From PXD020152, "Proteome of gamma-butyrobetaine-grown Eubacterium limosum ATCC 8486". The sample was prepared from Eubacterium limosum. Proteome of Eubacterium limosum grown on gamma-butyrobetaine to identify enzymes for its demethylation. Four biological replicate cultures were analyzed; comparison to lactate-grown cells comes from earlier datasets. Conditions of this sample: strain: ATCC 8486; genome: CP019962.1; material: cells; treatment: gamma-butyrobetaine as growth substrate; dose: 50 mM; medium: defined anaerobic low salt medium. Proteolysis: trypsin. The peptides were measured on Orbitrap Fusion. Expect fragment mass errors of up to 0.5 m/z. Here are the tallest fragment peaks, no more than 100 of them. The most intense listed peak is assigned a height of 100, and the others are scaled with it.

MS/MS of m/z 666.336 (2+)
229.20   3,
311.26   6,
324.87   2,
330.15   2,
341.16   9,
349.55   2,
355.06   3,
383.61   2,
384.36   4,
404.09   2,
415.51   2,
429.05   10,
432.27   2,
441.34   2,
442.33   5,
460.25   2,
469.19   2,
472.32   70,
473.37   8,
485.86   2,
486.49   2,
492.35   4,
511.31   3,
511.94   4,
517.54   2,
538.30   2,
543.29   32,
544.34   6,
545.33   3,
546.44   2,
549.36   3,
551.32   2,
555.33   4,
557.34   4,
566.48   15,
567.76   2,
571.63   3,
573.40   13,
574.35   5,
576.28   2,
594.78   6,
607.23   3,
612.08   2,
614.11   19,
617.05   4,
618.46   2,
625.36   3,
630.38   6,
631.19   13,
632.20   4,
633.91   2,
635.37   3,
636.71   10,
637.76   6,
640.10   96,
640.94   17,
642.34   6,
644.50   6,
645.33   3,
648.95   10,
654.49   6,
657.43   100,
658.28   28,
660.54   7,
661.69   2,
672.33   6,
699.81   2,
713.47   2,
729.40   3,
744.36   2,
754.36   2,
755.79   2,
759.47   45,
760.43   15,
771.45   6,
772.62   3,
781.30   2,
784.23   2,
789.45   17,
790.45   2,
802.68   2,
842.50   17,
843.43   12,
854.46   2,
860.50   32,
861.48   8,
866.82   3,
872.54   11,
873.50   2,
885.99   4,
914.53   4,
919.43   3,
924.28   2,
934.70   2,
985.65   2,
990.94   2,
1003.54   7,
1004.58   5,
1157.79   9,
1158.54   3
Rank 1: LSQMLSEAPAER
Probability: 0.99
Modifications: none; Matched intensity: 55%; Bond coverage: 8 of 11; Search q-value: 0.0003; Observed mass: 1330.657 Da; Stretches of unproven order: L1-S2, P9-E11
Labelled peaks:
  311.26 b3-H2O
  442.33 b4-H2O
  460.25 b4
  472.32 y4
  473.37 y4 M+1
  543.29 y5
  544.34 y5 M+1
  555.33 b5-H2O
  566.48 y10++
  573.40 b5
  574.35 b5 M+1
  642.34 b6-H2O
  654.49 y6-H2O
  657.43 precursor-H2O++
  660.54 b6
  661.69 b6 M+1
  672.33 y6
  759.47 y7
  760.43 y7 M+1
  771.45 b7-H2O
  772.62 b7-H2O M+1
  789.45 b7
  790.45 b7 M+1
  842.50 b8-H2O
  860.50 b8
  861.48 b8 M+1
  872.54 y8
  873.50 y8 M+1
  1003.54 y9
  1004.58 y9 M+1
  1157.79 b11